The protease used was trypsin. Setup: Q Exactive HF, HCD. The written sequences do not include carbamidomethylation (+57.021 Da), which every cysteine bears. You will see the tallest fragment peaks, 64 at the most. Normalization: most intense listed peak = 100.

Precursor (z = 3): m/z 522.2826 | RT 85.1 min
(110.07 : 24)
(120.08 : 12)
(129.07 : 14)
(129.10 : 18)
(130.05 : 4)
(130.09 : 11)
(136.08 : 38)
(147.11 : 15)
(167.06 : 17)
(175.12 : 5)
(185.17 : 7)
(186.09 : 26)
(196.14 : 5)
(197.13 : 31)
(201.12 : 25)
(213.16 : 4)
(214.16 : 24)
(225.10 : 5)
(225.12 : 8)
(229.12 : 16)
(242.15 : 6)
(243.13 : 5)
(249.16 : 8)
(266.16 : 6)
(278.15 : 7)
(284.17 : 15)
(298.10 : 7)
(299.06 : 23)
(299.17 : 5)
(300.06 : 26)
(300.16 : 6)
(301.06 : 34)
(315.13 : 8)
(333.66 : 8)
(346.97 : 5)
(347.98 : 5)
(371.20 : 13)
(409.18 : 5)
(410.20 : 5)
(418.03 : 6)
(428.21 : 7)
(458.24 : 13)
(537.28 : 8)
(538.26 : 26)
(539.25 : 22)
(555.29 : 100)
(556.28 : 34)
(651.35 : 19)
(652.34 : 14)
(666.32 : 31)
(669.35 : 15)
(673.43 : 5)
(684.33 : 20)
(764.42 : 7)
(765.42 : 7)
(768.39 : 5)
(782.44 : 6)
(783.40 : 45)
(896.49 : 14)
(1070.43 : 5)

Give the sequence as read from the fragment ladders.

Since the precursor at m/z 522.2826 has charge 3+, its neutral mass is 1563.826 Da.

The y series is read from the C-terminus and starts from water plus a proton (19.018):
y1 147.11: +128.09 = K
y2 284.17: +137.06 = H
y3 371.20: +87.03 = S
y4 458.24: +87.04 = S
y5 555.29: +97.05 = P
y6 684.33: +129.04 = E
y7 783.40: +99.07 = V
y8 896.49: +113.09 = L/I
Gap between the last y ion and the whole peptide (MH+): 668.34 = a gap, not read here

b ions in order from the N-terminus, measured from a proton (1.007):
b2 242.15: +241.14 = a gap that fits L/I + Q (order open)
b3 299.17: +57.02 = G
b(n) 669.35: +370.18 = a gap, not read here
b(n) 782.44: +113.09 = L/I

The steps fix [gap 241.14]G[gap 370.18]LVEPSSHK, where a mass stands for residues that they leave open. Any L could be I.

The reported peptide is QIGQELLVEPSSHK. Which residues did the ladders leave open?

241.14 = QI (calculated 241.143)
370.18 = QEL (calculated 370.185)
Total: 1563.826 Da calculated, 1563.826 Da from the precursor.

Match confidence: 0.99
Annotation: 147.11 (y1); 284.17 (y2); 371.20 (y3); 458.24 (y4); 555.29 (y5); 278.15 (y5^2+); 684.33 (y6); 783.40 (y7); 896.49 (y8); 242.15 (b2); 299.17 (b3); 669.35 (b6); 782.44 (b7); 129.10 (y1-18); 130.09 (y1-17); 266.16 (y2-18); 537.28 (y5-18); 666.32 (y6-18); 333.66 (y6-18^2+); 225.12 (b2-17); 410.20 (b4-17); 538.26 (b5-18); 539.25 (b5-17); 651.35 (b6-18); 652.34 (b6-17); 764.42 (b7-18); 765.42 (b7-17); 214.16 (a2); 185.17 (LV-28 internal); 186.09 (GQ internal); 201.12 (VE-28 internal); 213.16 (LV internal); 225.10 (SH internal); 229.12 (VE internal); 243.13 (EL internal); 315.13 (GQE internal); 409.18 (PSSH internal); 428.21 (IGQE internal); 110.07 (immonium H)